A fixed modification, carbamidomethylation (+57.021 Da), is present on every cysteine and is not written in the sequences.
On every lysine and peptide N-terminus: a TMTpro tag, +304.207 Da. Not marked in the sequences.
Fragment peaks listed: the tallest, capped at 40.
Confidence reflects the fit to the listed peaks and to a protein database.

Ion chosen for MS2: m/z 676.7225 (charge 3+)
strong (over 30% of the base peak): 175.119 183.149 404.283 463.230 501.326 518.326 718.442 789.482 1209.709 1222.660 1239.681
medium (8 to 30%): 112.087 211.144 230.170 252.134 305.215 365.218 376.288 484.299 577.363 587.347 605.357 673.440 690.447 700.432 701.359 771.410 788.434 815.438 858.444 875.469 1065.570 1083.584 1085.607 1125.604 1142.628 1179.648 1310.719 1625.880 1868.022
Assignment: VNSLAPGPISGTEGLRR
Probability: 0.99
Intensity explained: 74% | Backbone bonds with an ion: 11 of 16 | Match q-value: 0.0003 | Protein match: Peroxisomal 2,4-dienoyl-CoA reductase [(3E)-enoyl-CoA-producing] (DECR2, Q9NUI1) | Location: 203-219 | Organism: Homo sapiens | Neutral mass: 2027.146 Da | Order taken from the database: P8-I9, G11-E13, G14-R16
Peaks accounted for: 112.087 [imm(R-17)], 175.119 [y(1)], 183.149 [int(PI-28)], 211.144 [int(PI)], 252.134 [int(PGP)], 305.215 [whole tag], 365.218 [int(PGPI)], 376.288 [a(1)], 404.283 [b(1)], 484.299 [y(4)-17], 501.326 [y(4)], 518.326 [b(2)], 577.363 [a(3)], 587.347 [b(3)-18], 605.357 [b(3)], 690.447 [a(4)], 700.432 [b(4)-18], 718.442 [b(4)], 771.410 [y(7)-17], 788.434 [y(7)], 789.482 [b(5)], 858.444 [y(8)-17], 875.469 [y(8)], 1085.607 [y(10)], 1125.604 [y(11)-17], 1142.628 [y(11)], 1222.660 [y(12)-17], 1239.681 [y(12)], 1310.719 [y(13)]

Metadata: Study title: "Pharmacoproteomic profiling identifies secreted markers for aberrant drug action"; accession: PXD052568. Sampled organism(s): Homo sapiens. Secretome or cell samples prepared by SP3 with trypsin/LysC digestion, TMT or TMTpro labelling, and high-pH reversed-phase fractionation. Nano-LC C18 (50 cm) separation, data-dependent HCD on Q Exactive or Orbitrap Fusion Lumos. Sample details: strain: HepaRG. Protein digestion was performed with trypsin.